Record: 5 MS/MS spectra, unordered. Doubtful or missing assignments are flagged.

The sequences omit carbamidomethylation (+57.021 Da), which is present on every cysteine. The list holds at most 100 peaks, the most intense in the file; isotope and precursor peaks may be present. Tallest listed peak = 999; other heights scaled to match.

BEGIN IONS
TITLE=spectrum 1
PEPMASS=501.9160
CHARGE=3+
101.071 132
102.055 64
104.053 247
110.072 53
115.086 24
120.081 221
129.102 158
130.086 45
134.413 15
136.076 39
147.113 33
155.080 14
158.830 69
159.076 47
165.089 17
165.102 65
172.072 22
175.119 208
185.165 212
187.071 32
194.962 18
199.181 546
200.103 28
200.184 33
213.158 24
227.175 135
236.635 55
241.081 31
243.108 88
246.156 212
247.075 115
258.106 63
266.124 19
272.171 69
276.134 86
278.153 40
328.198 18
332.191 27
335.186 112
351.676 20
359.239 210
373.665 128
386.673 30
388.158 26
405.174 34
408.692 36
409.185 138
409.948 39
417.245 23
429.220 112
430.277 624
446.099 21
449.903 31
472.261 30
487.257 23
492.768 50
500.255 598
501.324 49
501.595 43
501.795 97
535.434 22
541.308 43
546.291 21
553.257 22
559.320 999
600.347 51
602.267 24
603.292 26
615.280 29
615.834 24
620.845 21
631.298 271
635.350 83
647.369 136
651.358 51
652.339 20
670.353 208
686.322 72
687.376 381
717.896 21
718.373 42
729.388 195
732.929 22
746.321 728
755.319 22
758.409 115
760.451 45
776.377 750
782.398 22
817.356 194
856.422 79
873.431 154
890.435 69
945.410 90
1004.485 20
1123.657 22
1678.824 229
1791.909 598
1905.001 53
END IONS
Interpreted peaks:
175.119: y1 +R
246.156: y2 +A
359.239: y3 +L
430.277: y4 +A
559.320: y5 +E
687.376: y6 +Q
758.409: y7 +A
873.431: y8 +D
1004.485: y9 +M
429.220: b4
500.255: b5 +A
631.298: b6 +M
746.321: b7 +D
373.665: b7^2
817.356: b8 +A
409.185: b8^2
945.410: b9 +Q
541.308: y5-18
670.353: y6-17
335.186: y6-18^2
856.422: y8-17
472.261: a5
159.076: int. DA-28
187.071: int. DA
200.103: int. AQ
247.075: int. MD
258.106: int. QE
101.071: imm Q
102.055: imm E
104.053: imm M
Leading candidate: GRNTAMDAQEALAR, 99%

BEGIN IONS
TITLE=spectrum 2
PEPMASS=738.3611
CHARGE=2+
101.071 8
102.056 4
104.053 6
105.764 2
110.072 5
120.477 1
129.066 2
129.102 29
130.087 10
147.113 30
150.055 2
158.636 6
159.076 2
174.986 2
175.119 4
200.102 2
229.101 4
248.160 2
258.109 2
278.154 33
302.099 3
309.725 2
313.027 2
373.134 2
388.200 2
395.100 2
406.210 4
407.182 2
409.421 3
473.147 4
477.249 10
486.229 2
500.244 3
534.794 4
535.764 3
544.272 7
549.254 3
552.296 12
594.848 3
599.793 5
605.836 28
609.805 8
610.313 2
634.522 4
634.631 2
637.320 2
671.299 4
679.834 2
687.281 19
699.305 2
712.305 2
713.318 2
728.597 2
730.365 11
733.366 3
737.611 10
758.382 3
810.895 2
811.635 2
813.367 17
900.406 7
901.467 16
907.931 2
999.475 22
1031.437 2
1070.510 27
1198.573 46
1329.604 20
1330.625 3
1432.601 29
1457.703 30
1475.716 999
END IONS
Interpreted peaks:
147.113: y1 +K
278.154: y2 +M
406.210: y3 +Q
477.249: y4 +A
552.296: y9^2
609.805: y10^2 +D
129.066: b2 +AG
258.109: b3 +E
373.134: b4 +D
900.406: b8
999.475: b9 +V
500.244: b9^2
1070.510: b10 +A
535.764: b10^2
1198.573: b11 +Q
599.793: b11^2
1329.604: b12 +M
129.102: y1-18
130.087: y1-17
388.200: y3-18
1330.625: y11-17
101.071: a2
1475.716: precursor
102.056: imm E
104.053: imm M
Leading candidate: AGEDLEREVAQMK, 90%

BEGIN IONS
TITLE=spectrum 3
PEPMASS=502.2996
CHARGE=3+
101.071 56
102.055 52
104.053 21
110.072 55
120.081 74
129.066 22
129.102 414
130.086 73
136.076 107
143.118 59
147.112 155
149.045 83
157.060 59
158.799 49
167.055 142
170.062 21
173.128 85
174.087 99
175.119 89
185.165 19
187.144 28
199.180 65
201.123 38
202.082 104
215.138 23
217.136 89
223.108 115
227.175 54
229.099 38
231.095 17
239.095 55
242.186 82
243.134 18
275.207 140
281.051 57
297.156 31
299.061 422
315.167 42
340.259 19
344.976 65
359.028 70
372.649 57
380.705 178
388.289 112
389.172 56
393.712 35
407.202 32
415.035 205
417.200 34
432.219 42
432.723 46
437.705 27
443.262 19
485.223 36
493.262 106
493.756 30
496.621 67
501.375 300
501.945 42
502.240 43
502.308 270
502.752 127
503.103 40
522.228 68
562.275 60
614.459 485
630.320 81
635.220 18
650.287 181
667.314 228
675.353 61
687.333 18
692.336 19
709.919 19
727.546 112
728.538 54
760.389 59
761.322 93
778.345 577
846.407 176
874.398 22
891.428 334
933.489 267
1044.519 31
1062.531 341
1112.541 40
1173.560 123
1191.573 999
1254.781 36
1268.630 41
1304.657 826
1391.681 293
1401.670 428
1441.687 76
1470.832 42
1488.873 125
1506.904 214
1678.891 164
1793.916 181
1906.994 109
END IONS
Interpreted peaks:
147.112: y1 +K
275.207: y2 +K
388.289: y3 +L
614.459: y5 +LL
727.546: y6 +L
1254.781: y10
407.202: b3 +SYR
522.228: b4 +D
650.287: b5 +Q
778.345: b6 +Q
891.428: b7 +L
129.102: y1-18
130.086: y1-17
761.322: b6-17
874.398: b7-17
437.705: b7-17^2
493.756: b8-18^2
223.108: a2
496.621: precursor-17^3
340.259: int. LLL
101.071: imm Q
136.076: imm Y
Leading candidate: SYRDQQLLLLKK, 99%

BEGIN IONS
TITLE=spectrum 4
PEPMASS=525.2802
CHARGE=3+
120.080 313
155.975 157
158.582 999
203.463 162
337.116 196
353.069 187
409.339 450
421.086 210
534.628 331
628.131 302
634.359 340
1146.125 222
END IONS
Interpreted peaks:
634.359: y5
Leading candidate: TQIEPENKITLCK, 60%

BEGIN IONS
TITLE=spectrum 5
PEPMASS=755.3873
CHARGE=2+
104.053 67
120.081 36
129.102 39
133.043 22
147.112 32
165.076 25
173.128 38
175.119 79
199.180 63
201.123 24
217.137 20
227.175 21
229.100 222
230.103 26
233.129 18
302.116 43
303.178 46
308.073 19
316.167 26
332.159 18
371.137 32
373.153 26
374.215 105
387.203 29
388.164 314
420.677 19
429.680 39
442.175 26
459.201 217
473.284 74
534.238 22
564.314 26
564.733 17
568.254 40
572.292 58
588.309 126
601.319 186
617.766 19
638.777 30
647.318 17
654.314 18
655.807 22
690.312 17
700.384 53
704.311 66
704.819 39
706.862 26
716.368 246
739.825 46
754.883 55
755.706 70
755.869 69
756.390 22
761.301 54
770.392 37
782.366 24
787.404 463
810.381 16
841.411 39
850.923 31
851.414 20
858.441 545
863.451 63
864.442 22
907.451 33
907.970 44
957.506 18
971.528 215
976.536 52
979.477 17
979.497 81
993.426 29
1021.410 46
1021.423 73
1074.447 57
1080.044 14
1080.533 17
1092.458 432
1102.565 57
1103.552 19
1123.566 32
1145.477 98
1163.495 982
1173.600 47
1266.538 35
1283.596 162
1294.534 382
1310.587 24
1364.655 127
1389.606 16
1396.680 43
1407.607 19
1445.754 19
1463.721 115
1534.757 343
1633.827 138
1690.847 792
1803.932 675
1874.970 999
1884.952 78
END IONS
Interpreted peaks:
147.112: y1 +K
601.319: y5
700.384: y6 +V
863.451: y7 +Y
976.536: y8 +L
1123.566: y9 +M(ox)
1283.596: y10 +C
1396.680: y11 +L
227.175: b2 +IL
387.203: b3 +C
534.238: b4 +M(ox)
647.318: b5 +L
810.381: b6 +Y
129.102: y1-18
388.164: y3-17
199.180: a2
104.053: imm M
133.043: imm C(cam)
Leading candidate: ILCM(ox)LYVPVEEK, 90%

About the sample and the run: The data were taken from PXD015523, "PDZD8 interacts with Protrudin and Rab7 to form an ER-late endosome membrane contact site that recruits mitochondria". Organism of origin: Homo sapiens. The proteins were cleaved with trypsin. Acquisition instrument: Q Exactive Plus. Fragment m/z values are singly charged equivalents where a charge could be assigned, and as recorded otherwise.